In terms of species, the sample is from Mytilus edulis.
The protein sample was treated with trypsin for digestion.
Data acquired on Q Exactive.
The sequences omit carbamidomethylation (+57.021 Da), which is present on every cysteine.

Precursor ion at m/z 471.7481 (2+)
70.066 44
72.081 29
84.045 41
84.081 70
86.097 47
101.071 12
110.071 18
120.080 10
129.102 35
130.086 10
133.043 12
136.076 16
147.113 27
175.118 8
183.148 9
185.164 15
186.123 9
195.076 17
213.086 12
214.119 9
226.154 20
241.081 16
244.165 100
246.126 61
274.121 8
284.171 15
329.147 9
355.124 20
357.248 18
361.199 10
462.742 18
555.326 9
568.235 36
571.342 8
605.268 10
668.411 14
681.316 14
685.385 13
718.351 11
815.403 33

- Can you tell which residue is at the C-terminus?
  K = lysine.

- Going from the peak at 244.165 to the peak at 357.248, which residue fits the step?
  That is a gap of 113.083, so it matches leucine or isoleucine (L/I) (residue mass 113.084).

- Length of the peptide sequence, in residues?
  Number of residues: 8.

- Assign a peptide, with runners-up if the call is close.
  QENVDLPK
Probability correct: 99%

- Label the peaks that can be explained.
  imm P 70.066 | imm V 72.081 | imm E-H2O 84.045 | imm K-NH3 84.081 | imm L/I 86.097 | a1 101.071 | y1-H2O 129.102 | y1-NH3 130.086 | y1 147.113 | internal-NV-CO 186.123 | internal-NV 214.119 | y2-H2O 226.154 | b2-NH3 241.081 | y2 244.165 | internal-NVD 329.147 | b3-NH3 355.124 | y3 357.248 | p-H2O^2 462.742 | b5-H2O 568.235 | y5 571.342 | b6-H2O 681.316 | y6 685.385

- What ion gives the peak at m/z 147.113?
  m/z 147.113, ion y1, the last residue (K), charge 1+.

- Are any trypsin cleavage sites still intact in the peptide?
  No site was missed.